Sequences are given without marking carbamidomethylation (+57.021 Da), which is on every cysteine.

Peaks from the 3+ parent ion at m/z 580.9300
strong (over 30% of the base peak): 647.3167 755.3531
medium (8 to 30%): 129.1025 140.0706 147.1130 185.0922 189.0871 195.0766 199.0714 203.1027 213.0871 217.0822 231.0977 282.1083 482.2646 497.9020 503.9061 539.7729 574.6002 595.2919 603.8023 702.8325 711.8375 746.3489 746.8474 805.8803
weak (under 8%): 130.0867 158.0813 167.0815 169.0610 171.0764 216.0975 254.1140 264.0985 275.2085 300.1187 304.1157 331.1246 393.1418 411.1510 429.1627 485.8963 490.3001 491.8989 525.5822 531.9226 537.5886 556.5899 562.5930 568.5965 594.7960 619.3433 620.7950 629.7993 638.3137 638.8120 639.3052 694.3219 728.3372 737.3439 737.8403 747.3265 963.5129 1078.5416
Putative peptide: ETSESQDSEKENTKK at M+1
Confidence in the match: fairly confident
Lower-ranked matches: none
Mods: none
Formula: C68H114N20O33
Calculated monoisotopic mass: 1738.7857 Da
Share of listed intensity explained: 73%
Source protein: Small ribosomal subunit protein mS31 (MRPS31, Q92665)
Location: 83-97
Residues whose order the peaks leave open: S8-K10, N12-T13
Fragment matches: y11(2+) 647.3167 | y13(2+) 755.3531 | y12(2+) 711.8375 | internal SE 217.0822 | b2-18 213.0871 | y12-18(2+) 702.8325 | internal SE-18 199.0714 | a2 203.1027 | y1-18 129.1025 | y9(2+) 539.7729 | y10(2+) 603.8023 | internal TS 189.0871 | y1 147.1130 | parent-18(3+) 574.6002 | y10-17(2+) 595.2919 | b2 231.0977 | y13-17(2+) 746.8474 | y8(2+) 482.2646 | y13-18(2+) 746.3489 | y14(2+) 805.8803 | y13(3+) 503.9061 | y11-17(2+) 638.8120 | y11-18(2+) 638.3137 | b3-18 300.1187 | y9 1078.5416 | y1-17 130.0867 | internal TS-18 171.0764 | y10-18(2+) 594.7960 | y5 619.3433 | internal SQ 216.0975 | y8 963.5129 | y4 490.3001 | internal SQD 331.1246 | internal SES 304.1157 | b4-18 429.1627 | y2 275.2085 | y14(3+) 537.5886

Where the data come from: The sample originates from Homo sapiens. Sample details: material: glioblastoma cell line cells. Fragmentation: HCD.